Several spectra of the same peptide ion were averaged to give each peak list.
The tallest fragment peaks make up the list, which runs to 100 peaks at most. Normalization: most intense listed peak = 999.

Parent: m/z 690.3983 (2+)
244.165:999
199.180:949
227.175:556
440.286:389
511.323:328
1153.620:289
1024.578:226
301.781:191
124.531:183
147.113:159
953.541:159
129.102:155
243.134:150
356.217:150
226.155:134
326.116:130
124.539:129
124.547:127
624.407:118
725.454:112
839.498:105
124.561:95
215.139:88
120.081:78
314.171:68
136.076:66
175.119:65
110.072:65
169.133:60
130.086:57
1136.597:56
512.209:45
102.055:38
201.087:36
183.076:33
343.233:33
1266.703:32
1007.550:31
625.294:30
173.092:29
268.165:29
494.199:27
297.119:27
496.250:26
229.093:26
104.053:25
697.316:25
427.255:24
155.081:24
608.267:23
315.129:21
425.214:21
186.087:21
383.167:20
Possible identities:
1. ILEANNTIAPVPK 99%
Elemental formula: C62H106N16O19
Calculated mass: 1378.7820 Da
Bond coverage: 12 of 12
Residues the ladder does not order: none
Interpreted peaks: 244.165: y2, 199.180: a2, 227.175: b2, 440.286: y4, 511.323: y5, 1153.620: y11, 1024.578: y10, 147.113: y1, 953.541: y9, 129.102: y1-H2O, 243.134: LE internal, 356.217: b3, 226.155: y2-H2O, 624.407: y6, 725.454: y7, 839.498: y8, 215.139: TI internal, 314.171: LEA internal, 130.086: y1-NH3, 102.055: imm. E, 201.087: EA internal, 183.076: EA-H2O internal, 343.233: y3, 1266.703: y12, 1007.550: y10-NH3, 173.092: EA-CO internal, 268.165: APV internal, 297.119: EAN-H2O internal, 229.093: NN internal, 427.255: b4, 315.129: EAN internal, 186.087: AN internal

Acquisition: The sample derives from Escherichia coli. Fragmentation was carried out by HCD.